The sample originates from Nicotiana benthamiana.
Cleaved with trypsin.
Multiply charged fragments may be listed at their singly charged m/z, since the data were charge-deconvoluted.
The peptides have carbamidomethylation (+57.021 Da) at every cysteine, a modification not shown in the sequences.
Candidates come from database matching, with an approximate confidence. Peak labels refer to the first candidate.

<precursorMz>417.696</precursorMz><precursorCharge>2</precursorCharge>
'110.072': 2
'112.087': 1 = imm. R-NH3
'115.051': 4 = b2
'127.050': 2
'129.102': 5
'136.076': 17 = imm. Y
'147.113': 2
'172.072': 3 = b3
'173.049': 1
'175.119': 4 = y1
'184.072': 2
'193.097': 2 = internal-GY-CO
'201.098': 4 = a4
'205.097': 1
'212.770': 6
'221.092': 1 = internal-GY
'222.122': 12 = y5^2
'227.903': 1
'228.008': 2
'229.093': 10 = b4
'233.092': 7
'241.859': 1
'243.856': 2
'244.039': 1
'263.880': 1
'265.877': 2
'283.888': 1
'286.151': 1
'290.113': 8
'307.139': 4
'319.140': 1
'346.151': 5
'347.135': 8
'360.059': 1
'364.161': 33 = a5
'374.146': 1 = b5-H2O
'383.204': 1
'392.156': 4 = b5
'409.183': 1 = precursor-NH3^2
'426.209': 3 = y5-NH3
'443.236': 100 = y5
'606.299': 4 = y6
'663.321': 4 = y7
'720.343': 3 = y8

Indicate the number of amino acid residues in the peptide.
10 residues in total.

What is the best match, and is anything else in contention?
GGGGYPGGGR, probability 99%

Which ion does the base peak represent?
m/z 443.236 is identified as y5, representing the last 5 residues (PGGGR), charge 1+.

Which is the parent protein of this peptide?
Glycine-rich protein-like (LOC107791294, A0A1S3ZWU9, Nicotiana tabacum), residues 78 to 87; the same sequence is also encoded elsewhere (other genes: 1).